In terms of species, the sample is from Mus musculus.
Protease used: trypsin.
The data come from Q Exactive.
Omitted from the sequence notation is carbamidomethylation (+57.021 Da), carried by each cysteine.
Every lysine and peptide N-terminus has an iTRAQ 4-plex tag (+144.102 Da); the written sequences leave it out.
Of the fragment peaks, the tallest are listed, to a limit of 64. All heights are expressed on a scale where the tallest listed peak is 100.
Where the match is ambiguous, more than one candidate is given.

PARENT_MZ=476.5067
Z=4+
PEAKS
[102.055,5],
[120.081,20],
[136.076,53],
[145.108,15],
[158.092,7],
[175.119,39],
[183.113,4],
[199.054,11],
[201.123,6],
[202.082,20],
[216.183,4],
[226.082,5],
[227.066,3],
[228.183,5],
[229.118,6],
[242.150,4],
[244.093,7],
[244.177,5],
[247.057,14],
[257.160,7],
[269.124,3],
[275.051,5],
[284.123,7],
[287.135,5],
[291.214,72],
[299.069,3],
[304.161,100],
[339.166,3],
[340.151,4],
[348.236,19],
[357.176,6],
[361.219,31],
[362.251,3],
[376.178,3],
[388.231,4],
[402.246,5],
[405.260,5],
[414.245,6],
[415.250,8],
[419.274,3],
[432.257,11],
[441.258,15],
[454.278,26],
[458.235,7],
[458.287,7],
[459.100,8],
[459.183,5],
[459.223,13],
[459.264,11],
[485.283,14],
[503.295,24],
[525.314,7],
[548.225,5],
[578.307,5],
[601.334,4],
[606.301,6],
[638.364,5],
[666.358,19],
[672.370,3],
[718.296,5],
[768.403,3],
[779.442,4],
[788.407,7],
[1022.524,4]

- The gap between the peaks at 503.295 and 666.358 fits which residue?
  Taking the difference yields 163.063, in agreement with tyrosine (Y), residue mass 163.063.

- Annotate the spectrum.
  291.214 y1
454.278 y2
525.314 y3
768.403 y5
244.177 b1
432.257 b3
503.295 b4
666.358 b5
779.442 b6
1022.524 b8
414.245 b3-H2O
485.283 b4-H2O
216.183 a1
638.364 a5
357.176 int. LQD
102.055 imm(E)
136.076 imm(Y)
145.108 whole tag

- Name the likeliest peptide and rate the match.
  VTSAYLQDIENAYK
Chance of being right: 99%
Other possibilities: none in contention

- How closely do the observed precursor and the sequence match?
  The m/z calculates to 476.5067, so the error is -0.1 ppm.

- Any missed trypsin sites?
  Missed sites: 0.

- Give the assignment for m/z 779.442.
  The identity of the m/z 779.442 peak is b6: the first 6 residues (VTSAYL), charge 1+.

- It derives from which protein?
  NADH dehydrogenase [ubiquinone] 1 alpha subcomplex subunit 10, mitochondrial (Ndufa10, Q99LC3), residues 229 to 242.